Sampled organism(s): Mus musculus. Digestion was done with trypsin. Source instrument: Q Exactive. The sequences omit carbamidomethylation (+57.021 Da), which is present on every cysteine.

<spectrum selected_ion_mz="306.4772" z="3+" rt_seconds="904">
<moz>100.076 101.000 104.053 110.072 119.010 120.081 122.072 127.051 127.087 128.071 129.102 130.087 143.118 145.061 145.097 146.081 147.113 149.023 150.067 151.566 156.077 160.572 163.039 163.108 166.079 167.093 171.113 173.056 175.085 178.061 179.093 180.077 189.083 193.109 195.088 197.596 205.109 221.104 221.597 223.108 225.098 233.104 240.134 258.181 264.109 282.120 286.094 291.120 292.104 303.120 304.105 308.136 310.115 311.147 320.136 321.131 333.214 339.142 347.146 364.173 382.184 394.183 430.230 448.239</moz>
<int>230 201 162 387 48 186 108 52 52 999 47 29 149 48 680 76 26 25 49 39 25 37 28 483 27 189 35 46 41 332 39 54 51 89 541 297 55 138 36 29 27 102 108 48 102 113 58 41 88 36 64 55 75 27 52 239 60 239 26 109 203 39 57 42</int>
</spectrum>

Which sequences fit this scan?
{"GHSGM(+15.99)DGLK": "90%"}

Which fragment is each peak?
104.053 = immonium M; 110.072 = immonium H; 129.102 = y1-H2O; 130.087 = y1-NH3; 147.113 = y1; 167.093 = a2; 195.088 = b2; 264.109 = b3-H2O; 282.120 = b3; 292.104 = b6-H2O^2; 311.147 = a4; 321.131 = b4-H2O; 339.142 = b4

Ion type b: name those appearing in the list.
b2, b3 and b4.